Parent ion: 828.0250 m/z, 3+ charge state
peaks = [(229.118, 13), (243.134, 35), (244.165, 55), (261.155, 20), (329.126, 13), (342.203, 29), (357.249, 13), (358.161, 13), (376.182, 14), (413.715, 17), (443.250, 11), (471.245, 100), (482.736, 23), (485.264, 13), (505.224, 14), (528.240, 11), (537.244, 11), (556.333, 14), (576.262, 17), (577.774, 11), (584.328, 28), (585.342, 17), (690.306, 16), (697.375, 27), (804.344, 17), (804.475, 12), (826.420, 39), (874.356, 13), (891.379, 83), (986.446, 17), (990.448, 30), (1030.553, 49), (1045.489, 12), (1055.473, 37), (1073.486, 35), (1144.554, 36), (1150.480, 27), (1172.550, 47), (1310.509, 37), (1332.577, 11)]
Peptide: RPIGSWEC(cam)SVC(cam)C(cam)VSNNAEDNK
Estimated confidence: near certain, 99%
PTMs: carbamidomethylation on C8, carbamidomethylation on C11 and carbamidomethylation on C12
Intensity explained: 58%
Backbone bonds with an ion: 14 of 20
Species: Homo sapiens
Residues whose order the peaks leave open: R1-W6, N20-K21
Fragment ions: {"891.379": "y8", "1172.550": "b10", "826.420": "b7", "1055.473": "b9-H2O", "1310.509": "y11", "1144.554": "a10", "1073.486": "b9", "990.448": "y9", "697.375": "b6", "1150.480": "y10", "261.155": "y2", "804.344": "y7", "986.446": "b8", "576.262": "y5", "413.715": "b7++", "690.306": "y6", "505.224": "y4", "376.182": "y3", "874.356": "y8-NH3", "1045.489": "a9", "528.240": "b9-H2O++", "577.774": "b10-H2O++", "537.244": "b9++", "1332.577": "b11"}

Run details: The analysed material came from Homo sapiens. Sample details: strain: HEK293T; material: cells; treatment: paclitaxel (mitotic arrest); time: mitosis; medium: DMEM with 10% fetal bovine serum; extract: anti-FLAG immunoprecipitation, in-gel digest. The proteins underwent trypsin digestion. Fragmentation by HCD; spectra measured on Q Exactive HF.